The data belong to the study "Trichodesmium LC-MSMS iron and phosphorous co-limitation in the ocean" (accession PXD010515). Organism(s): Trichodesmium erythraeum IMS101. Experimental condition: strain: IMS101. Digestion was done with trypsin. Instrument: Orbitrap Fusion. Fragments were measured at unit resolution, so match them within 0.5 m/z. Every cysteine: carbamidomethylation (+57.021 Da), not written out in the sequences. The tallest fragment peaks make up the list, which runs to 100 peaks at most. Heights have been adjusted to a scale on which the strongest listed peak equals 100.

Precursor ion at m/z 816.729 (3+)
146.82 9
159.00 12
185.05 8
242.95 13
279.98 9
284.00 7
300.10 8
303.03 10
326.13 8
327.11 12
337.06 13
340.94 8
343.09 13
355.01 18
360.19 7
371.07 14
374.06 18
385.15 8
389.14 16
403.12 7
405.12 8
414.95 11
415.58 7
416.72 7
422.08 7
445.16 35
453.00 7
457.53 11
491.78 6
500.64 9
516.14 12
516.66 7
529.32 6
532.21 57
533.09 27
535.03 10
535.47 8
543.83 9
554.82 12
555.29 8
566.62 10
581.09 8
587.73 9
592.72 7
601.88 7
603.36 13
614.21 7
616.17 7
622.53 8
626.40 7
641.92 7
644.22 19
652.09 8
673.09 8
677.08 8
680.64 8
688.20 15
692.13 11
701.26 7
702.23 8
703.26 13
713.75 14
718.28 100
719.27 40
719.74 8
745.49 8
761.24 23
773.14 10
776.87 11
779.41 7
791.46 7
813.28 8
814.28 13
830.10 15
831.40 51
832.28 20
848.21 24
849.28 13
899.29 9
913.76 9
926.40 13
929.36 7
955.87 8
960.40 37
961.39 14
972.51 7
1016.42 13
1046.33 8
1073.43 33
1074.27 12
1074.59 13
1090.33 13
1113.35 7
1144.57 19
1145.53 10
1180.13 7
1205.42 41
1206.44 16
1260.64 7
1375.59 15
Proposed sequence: M[Oxidation]LQADGESLEDVALELWSAAAGR (confidence 99%)
Modified residues: oxidation on M1
Monoisotopic mass: 2447.1639 Da
Bonds covered: 14 of 22
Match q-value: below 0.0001
Identified fragments: 303.03 = y(3), 374.06 = y(4), 445.16 = y(5), 532.21 = y(6), 718.28 = y(7), 831.40 = y(8), 960.40 = y(9), 1144.57 = y(11), 622.53 = y(12) 2+, 389.14 = b(3), 761.24 = b(7), 848.21 = b(8), 1090.33 = b(10), 1205.42 = b(11), 603.36 = b(11) 2+, 1375.59 = b(13), 688.20 = b(13) 2+, 701.26 = y(7)-NH3, 242.95 = b(2)-H2O, 371.07 = b(3)-H2O, 614.21 = b(6)-H2O, 1073.43 = y(10) or b(20) 2+, 159.00 = W immonium, 719.27 = y(7) isotope, 832.28 = y(8) isotope, 849.28 = b(8) isotope, 1145.53 = y(11) isotope, 1206.44 = b(11) isotope